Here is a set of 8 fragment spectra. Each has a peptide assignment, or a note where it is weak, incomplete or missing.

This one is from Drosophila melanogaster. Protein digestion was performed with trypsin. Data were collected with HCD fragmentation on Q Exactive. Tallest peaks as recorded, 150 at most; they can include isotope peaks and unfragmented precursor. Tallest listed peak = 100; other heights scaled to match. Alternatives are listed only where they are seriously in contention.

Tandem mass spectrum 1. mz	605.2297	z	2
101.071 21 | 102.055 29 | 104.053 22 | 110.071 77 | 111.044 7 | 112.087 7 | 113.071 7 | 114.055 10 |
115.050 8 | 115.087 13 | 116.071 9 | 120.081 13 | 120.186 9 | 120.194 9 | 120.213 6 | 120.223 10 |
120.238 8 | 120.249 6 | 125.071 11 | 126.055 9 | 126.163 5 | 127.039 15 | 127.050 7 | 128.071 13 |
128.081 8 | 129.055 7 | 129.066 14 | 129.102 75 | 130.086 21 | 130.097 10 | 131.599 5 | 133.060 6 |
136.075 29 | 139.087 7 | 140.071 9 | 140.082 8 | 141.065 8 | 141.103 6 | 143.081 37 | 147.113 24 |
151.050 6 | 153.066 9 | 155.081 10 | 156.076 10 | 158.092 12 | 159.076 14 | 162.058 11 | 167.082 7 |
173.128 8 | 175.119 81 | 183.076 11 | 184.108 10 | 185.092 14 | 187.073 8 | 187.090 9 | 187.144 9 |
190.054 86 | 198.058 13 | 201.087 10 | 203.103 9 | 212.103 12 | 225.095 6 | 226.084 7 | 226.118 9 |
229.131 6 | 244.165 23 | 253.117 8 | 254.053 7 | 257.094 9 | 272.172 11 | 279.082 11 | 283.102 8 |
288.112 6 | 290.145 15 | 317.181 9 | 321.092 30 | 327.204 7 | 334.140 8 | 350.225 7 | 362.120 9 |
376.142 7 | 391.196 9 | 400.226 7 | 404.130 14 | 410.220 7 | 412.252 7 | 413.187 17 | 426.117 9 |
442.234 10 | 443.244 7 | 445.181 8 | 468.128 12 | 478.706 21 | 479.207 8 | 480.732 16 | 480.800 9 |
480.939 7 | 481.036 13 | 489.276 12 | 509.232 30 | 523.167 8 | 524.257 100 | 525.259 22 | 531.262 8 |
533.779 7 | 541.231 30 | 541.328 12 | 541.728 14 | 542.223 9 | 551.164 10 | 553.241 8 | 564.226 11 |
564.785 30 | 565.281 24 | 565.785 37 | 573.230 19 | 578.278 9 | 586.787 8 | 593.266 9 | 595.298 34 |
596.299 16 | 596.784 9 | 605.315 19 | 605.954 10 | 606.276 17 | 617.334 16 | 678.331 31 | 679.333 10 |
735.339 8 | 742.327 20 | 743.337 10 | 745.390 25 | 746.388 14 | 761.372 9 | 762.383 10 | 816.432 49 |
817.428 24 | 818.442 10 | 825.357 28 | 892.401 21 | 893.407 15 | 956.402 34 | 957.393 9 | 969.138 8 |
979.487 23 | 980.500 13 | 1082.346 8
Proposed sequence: no confident match

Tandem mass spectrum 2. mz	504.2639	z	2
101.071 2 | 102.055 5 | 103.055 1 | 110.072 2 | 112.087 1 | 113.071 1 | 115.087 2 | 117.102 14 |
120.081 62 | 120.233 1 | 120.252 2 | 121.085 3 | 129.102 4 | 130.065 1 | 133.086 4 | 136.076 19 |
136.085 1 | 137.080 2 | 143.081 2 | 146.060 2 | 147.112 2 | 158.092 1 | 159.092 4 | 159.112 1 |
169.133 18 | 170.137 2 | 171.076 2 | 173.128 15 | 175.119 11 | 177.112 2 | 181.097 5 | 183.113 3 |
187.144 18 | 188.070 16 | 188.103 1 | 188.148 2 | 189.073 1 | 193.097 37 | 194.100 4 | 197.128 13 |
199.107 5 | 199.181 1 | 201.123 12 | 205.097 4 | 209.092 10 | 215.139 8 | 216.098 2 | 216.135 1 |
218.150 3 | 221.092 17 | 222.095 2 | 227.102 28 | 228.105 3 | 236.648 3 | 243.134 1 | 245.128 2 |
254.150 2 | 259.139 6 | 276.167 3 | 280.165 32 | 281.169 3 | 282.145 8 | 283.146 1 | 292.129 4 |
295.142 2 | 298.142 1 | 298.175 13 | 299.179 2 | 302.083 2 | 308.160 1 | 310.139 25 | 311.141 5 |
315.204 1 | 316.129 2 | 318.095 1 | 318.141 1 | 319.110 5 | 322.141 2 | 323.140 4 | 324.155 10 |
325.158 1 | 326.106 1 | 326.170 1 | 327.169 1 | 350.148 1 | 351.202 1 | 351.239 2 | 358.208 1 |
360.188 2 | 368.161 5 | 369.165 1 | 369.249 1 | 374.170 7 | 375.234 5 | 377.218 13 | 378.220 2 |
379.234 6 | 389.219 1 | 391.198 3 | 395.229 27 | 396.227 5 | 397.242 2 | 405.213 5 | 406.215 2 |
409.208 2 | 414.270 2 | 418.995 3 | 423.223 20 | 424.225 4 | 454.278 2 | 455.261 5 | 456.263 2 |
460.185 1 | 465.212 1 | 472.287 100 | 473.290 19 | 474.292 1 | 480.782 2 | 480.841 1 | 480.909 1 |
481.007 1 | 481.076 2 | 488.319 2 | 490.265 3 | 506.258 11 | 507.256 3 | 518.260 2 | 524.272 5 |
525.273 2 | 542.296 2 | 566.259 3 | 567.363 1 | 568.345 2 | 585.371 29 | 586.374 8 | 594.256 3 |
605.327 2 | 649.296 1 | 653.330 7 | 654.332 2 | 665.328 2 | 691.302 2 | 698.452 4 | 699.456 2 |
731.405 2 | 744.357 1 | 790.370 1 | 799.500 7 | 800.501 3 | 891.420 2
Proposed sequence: none found

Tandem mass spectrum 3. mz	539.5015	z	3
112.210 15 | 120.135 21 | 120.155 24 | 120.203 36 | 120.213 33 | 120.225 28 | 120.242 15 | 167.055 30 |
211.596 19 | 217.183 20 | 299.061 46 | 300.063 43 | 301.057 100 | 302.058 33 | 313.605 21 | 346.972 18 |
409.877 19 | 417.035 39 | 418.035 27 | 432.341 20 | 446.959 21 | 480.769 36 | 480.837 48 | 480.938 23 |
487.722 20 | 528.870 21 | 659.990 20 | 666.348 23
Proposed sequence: unidentified

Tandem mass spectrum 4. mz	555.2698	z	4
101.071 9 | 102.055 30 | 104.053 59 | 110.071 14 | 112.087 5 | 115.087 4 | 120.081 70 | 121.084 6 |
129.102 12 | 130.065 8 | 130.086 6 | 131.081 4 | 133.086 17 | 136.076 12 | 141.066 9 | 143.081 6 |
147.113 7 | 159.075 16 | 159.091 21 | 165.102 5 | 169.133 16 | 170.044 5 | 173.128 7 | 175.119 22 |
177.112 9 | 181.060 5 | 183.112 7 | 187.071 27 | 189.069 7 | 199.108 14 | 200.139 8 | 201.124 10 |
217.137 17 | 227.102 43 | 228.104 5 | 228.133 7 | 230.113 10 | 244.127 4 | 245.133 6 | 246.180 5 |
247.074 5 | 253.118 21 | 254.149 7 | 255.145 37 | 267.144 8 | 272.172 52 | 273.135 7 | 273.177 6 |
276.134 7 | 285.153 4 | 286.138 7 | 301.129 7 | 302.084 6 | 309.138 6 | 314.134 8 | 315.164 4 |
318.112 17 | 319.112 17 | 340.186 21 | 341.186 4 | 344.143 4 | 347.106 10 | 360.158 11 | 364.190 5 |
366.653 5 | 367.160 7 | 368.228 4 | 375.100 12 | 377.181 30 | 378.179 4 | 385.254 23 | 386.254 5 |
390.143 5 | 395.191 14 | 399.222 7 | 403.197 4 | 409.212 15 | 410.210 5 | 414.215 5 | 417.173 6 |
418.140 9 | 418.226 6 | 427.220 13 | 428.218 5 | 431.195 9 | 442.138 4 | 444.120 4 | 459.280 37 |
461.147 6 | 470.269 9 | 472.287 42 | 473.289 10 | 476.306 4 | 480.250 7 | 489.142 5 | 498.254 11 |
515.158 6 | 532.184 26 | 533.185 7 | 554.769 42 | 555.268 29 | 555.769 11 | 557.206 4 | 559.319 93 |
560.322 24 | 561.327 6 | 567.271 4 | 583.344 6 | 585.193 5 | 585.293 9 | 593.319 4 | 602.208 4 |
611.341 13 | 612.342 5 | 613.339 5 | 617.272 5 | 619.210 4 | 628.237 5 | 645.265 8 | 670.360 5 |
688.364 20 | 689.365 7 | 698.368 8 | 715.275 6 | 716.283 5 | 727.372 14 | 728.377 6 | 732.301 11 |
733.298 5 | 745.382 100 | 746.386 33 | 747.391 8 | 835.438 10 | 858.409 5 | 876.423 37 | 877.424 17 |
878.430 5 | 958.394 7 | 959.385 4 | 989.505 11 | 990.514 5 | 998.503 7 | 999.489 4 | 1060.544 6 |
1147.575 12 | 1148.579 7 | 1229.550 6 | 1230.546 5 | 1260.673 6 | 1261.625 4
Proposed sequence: not identified

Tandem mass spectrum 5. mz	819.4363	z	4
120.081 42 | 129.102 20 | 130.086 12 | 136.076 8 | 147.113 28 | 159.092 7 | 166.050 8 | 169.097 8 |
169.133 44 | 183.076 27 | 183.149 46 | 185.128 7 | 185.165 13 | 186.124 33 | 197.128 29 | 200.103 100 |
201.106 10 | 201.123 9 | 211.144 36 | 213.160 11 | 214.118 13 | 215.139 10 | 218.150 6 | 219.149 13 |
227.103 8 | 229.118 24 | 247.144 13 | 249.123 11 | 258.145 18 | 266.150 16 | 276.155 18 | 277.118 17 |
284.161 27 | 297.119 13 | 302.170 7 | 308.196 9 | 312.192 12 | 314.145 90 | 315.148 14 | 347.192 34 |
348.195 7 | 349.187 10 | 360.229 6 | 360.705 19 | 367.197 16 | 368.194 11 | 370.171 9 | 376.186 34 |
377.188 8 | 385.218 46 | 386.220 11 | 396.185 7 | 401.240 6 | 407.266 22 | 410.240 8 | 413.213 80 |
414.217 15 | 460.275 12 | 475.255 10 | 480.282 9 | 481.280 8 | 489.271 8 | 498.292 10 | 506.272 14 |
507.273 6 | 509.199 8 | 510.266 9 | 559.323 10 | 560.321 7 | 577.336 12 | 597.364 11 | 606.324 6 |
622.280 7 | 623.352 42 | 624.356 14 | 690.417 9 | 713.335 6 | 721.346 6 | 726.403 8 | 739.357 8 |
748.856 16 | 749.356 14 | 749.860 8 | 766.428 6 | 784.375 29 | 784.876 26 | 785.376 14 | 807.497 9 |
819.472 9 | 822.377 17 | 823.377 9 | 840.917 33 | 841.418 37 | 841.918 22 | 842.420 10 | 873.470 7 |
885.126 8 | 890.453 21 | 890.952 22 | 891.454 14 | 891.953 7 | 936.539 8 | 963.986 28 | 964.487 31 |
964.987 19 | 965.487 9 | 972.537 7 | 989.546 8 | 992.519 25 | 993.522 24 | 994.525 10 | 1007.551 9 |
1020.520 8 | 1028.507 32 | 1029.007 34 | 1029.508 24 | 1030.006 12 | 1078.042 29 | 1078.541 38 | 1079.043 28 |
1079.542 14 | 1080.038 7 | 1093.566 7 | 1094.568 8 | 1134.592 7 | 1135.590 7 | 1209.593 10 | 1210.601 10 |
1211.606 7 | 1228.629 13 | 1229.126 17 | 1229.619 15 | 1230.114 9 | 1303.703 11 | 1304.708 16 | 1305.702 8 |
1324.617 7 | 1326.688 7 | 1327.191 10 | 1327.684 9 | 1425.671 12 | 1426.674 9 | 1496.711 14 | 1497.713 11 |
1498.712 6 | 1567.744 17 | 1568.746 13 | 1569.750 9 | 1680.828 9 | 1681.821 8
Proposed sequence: no peptide assigned

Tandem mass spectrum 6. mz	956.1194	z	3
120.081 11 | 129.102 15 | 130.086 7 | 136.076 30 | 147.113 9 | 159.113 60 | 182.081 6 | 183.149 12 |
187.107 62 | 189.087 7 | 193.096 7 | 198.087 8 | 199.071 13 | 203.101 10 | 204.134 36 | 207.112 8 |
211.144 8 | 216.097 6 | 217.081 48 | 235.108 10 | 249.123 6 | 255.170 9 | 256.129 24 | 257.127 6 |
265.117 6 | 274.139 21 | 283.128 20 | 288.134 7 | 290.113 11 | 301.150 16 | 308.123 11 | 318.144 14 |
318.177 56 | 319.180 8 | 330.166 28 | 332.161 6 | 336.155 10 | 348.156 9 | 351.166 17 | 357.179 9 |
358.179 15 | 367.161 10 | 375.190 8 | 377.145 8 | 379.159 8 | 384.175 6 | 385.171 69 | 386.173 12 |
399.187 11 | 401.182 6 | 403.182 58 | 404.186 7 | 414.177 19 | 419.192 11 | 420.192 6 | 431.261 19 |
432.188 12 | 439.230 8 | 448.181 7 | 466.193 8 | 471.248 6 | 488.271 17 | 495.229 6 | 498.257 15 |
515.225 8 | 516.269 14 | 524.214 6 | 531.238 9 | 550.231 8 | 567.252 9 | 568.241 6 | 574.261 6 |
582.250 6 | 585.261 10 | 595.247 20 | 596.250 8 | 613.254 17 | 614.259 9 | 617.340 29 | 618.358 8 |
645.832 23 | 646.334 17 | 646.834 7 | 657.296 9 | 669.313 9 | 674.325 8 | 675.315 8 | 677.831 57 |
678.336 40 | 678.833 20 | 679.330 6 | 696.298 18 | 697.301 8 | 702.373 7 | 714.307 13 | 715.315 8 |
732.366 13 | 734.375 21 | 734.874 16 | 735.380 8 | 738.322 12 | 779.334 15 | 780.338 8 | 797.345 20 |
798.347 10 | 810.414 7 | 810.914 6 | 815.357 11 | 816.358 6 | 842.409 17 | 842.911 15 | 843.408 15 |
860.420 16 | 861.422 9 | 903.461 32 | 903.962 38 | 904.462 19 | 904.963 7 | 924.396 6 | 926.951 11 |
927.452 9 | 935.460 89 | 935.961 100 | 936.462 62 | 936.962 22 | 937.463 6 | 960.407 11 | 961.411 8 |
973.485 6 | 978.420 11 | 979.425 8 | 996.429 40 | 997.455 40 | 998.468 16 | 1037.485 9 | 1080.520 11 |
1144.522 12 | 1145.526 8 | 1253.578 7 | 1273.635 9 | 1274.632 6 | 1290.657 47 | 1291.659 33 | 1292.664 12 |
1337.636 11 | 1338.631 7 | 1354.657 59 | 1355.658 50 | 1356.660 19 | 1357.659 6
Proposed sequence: unknown

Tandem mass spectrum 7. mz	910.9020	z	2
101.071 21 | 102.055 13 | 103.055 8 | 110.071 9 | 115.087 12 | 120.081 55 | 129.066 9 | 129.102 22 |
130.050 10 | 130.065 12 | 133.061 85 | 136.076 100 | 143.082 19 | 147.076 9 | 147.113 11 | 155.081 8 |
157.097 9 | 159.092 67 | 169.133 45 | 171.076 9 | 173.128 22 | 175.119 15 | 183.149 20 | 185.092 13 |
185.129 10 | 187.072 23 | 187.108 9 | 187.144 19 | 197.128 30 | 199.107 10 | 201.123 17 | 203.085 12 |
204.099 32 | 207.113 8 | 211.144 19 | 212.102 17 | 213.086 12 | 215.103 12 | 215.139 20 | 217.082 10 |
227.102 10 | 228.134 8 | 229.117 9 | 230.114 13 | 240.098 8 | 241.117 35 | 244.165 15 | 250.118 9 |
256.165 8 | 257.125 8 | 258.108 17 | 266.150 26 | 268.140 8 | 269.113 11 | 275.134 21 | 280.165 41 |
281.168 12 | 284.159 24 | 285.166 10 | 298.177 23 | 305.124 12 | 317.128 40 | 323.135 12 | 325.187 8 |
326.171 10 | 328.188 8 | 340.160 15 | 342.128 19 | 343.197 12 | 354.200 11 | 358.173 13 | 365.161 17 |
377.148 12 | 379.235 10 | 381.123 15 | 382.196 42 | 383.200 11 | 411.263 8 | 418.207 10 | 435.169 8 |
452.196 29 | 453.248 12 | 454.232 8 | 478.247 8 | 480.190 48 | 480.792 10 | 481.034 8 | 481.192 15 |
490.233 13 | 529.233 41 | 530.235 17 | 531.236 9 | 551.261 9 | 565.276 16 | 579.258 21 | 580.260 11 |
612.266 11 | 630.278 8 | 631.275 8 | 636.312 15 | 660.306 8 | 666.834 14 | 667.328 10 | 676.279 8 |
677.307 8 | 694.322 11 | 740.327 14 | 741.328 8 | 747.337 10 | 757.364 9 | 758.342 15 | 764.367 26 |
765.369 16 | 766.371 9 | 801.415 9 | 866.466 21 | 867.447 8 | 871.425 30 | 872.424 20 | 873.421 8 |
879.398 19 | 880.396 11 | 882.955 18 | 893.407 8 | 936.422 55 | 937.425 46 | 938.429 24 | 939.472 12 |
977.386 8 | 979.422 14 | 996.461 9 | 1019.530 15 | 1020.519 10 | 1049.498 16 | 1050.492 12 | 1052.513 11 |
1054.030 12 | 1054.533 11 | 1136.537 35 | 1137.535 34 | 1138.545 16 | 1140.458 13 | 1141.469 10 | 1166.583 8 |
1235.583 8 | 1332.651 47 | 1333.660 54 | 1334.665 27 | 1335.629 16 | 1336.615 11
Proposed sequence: none found

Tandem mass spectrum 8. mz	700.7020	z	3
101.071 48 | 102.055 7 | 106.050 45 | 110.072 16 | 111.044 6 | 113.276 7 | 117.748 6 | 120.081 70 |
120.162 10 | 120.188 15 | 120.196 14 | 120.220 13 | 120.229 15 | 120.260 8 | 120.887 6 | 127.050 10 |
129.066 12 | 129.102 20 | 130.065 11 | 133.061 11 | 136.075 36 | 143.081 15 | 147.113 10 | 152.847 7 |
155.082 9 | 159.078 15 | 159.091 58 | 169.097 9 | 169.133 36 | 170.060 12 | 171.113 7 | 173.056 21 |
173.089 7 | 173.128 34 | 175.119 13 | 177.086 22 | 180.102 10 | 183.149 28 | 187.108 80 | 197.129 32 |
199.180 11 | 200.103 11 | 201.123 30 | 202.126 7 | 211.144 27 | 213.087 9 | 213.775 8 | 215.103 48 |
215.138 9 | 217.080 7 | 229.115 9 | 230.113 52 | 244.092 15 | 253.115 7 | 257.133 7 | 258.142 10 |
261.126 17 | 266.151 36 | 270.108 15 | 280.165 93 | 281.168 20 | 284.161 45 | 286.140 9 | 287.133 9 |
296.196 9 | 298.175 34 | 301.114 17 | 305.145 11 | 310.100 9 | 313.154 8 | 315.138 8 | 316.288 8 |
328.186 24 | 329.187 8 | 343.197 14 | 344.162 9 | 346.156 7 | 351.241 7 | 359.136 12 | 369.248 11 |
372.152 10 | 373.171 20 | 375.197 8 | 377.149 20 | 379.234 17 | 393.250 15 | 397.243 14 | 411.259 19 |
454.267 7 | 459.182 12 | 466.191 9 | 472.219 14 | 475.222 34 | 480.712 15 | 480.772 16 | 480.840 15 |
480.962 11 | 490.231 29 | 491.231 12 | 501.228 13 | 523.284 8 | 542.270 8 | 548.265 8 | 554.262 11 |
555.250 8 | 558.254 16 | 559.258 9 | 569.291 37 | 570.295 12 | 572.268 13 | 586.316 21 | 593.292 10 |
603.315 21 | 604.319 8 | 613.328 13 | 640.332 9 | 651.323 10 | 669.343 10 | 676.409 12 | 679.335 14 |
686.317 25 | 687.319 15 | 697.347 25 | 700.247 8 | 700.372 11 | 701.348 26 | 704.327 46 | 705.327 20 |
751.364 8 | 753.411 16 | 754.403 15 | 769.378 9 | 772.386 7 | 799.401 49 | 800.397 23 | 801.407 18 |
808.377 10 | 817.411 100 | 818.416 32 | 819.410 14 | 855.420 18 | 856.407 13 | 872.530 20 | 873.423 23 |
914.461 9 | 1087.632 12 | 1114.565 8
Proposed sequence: unknown